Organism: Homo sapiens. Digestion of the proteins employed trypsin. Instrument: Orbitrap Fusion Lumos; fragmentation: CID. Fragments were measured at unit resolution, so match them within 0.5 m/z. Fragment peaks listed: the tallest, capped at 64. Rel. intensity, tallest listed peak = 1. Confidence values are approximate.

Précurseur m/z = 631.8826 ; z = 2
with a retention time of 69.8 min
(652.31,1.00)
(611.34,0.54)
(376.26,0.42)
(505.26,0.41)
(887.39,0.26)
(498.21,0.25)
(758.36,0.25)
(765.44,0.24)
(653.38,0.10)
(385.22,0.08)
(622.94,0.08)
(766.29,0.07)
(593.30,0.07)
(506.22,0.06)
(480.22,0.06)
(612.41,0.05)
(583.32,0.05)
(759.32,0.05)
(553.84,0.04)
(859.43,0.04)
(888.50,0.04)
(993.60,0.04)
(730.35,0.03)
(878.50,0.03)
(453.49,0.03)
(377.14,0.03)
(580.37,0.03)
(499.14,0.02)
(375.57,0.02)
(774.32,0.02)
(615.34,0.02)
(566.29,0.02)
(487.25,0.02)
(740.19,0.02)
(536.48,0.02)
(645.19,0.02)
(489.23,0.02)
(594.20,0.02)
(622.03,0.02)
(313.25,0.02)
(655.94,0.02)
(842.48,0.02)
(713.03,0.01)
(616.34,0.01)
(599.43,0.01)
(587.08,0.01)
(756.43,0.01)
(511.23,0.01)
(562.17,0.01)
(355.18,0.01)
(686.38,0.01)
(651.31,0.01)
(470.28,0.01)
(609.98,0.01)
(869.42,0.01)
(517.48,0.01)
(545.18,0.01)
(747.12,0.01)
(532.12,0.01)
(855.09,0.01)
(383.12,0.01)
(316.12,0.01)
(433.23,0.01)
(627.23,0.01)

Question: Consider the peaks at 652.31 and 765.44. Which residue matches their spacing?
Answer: The gap amounts to 113.13; the matching residue is leucine or isoleucine (L/I) at residue mass 113.08.

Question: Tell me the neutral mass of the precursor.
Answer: Result 1261.751 Da; calc: (m/z − 1.00728) × 2.

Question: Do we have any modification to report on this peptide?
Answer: Yes, record a TMT 6/10/11-plex tag on K9.

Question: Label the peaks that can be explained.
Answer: 376.26 y1, 505.26 y2, 652.31 y3, 765.44 y4, 878.50 y5, 993.60 y6, 553.84 y7^2, 385.22 b4, 498.21 b5, 611.34 b6, 758.36 b7, 887.39 b8, 487.25 y2-H2O, 480.22 b5-H2O, 593.30 b6-H2O, 583.32 a6, 730.35 a7, 859.43 a8, 622.94 parent-H2O^2, 377.14 y1+i, 499.14 b5+i, 506.22 y2+i, 594.20 b6-H2O+i, 612.41 b6+i, 653.38 y3+i, 759.32 b7+i, 766.29 y4+i, 888.50 b8+i

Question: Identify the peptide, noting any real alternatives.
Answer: GVIDLIFEK[+229.1629]
Chance of being right: 99%
Also possible: none